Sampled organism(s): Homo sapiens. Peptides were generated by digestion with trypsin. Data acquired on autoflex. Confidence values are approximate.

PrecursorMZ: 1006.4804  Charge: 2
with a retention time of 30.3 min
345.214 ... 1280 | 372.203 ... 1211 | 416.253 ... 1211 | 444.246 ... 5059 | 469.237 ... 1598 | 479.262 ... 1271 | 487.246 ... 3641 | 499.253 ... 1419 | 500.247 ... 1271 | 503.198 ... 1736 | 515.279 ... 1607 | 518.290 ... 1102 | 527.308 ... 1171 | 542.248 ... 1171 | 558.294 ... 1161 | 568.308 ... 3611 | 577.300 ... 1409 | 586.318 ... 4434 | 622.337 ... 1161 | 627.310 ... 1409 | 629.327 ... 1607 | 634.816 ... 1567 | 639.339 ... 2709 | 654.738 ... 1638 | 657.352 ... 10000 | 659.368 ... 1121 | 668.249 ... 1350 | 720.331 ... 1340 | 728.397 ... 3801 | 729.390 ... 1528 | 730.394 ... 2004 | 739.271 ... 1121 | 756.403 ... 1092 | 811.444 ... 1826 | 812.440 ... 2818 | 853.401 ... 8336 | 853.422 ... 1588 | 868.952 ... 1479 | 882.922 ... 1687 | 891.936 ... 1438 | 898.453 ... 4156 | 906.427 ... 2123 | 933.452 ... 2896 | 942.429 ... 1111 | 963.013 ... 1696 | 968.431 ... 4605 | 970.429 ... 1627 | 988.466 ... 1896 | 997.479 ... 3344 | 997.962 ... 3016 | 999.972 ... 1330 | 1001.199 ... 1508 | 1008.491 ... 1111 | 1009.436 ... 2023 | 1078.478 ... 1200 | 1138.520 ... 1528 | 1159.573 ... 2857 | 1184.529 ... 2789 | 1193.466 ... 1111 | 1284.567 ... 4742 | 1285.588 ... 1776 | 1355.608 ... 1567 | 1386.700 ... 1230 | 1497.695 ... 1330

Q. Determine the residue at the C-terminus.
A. It is glutamate (E).

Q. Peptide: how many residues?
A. Residue count: 20.

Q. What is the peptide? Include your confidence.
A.
- VTTAAAAAATSQDPEQHLTE | 0.99

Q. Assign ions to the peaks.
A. 416.253 a5; 444.246 b5; 499.253 y4; 515.279 b6; 568.308 b7-18; 586.318 b7; 627.310 y5; 639.339 b8-18; 657.352 b8; 728.397 b9; 811.444 b10-18; 853.401 y7; 898.453 b11-18; 906.427 y18^2; 968.431 y8; 997.479 p-18^2; 997.962 p-17^2; 1078.478 y9-18; 1159.573 b13; 1284.567 y11; 1355.608 y12; 1497.695 y14

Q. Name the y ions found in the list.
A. y4, y5, y7, y8, y11, y12, y14 and y18.